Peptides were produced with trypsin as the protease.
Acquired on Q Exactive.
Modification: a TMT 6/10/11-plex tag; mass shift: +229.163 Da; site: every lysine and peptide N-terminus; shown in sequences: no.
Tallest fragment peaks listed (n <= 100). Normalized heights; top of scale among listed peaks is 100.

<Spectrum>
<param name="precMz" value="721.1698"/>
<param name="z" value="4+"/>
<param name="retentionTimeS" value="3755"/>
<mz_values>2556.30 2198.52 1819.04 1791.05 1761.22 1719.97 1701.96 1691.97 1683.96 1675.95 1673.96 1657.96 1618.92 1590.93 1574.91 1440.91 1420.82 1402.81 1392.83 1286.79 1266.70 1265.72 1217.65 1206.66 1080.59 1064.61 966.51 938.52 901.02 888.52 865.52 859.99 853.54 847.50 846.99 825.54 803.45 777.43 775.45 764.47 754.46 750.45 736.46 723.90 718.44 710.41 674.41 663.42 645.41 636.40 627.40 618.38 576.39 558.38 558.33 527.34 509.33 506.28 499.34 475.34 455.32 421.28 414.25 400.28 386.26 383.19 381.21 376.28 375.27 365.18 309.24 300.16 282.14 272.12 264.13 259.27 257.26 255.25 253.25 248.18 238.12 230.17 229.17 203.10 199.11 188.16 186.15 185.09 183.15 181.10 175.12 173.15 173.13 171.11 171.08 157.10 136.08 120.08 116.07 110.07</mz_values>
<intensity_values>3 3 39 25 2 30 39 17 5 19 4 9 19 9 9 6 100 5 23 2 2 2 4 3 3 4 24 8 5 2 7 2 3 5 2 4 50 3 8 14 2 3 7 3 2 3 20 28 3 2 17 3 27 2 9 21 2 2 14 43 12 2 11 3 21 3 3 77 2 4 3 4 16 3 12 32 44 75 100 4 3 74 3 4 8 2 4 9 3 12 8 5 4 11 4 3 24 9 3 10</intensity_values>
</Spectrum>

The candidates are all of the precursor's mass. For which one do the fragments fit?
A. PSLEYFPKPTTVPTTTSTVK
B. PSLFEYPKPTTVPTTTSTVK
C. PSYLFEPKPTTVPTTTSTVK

Option B. A count of matched b and y ions gives 13 for A, 15 for B and 12 for C.

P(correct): 0.99
Fragment annotation:
1420.82,b8
376.28,y1
230.17,tag ion
803.45,b5
475.34,y2
1819.04,b12
1701.96,b11-H2O
1719.97,b11
663.42,y4
576.39,y3
1791.05,a12
136.08,imm(Y)
966.51,b6
1392.83,a8
386.26,a2
527.34,b3
674.41,b4
1618.92,b10
1691.97,a11
282.14,PTT-H2O internal
499.34,a3
764.47,y5
455.32,PK internal
181.10,PT-H2O internal
414.25,b2
171.11,PT-CO internal
120.08,imm(F)
185.09,TT-H2O internal
1590.93,a10
199.11,PT internal
775.45,a5
938.52,a6
865.52,y6
901.02,b12-H2O++
1402.81,b8-H2O
847.50,y6-H2O
203.10,TT internal
300.16,PTT internal
853.54,PKPTTV internal
645.41,y4-H2O
618.38,YPK internal
558.38,y3-H2O
509.33,b3-H2O
754.46,PKPTT internal